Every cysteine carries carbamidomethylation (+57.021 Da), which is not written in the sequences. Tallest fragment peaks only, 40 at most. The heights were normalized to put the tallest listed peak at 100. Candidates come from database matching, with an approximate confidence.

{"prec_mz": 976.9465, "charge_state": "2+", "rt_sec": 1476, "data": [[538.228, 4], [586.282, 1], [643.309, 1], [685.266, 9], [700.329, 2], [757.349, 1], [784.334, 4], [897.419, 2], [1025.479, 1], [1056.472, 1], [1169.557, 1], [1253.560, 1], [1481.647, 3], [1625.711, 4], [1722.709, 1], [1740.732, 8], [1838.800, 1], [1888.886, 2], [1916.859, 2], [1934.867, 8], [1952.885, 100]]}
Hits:
1. IVDGSGGGGGGNQLVM[+15.9949]CGSSK, 99%
Chemical formula: C76H129N25O31S2
Calculated monoisotopic mass: 1951.8728 Da
Intensity explained: 92%
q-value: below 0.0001
Protein's organism: Chryseobacterium nematophagum
Precursor neutral mass: 1951.878 Da
Stretches of unproven order: I1-V2, G4-S5, G11-N12, C17-K21
Fragment ions: y5 538.23; y6 685.27; y7 784.33; y8 897.42; y9 1025.48; y12 1253.56; y16 1481.65; y18 1625.71; y19 1740.73; b7 586.28; b8 643.31; b9 700.33; b10 757.35; b13 1056.47; b14 1169.56; y19-H2O 1722.71; prec 1952.89

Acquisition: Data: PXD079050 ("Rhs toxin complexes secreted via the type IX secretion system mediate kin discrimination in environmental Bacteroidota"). This one is from Chryseobacterium nematophagum. Conditions of this sample: material: culture supernatant (secreted proteins); genotype: wild type; time: overnight culture; extract: TCA precipitation. The digestion used trypsin. The data come from timsTOF HT.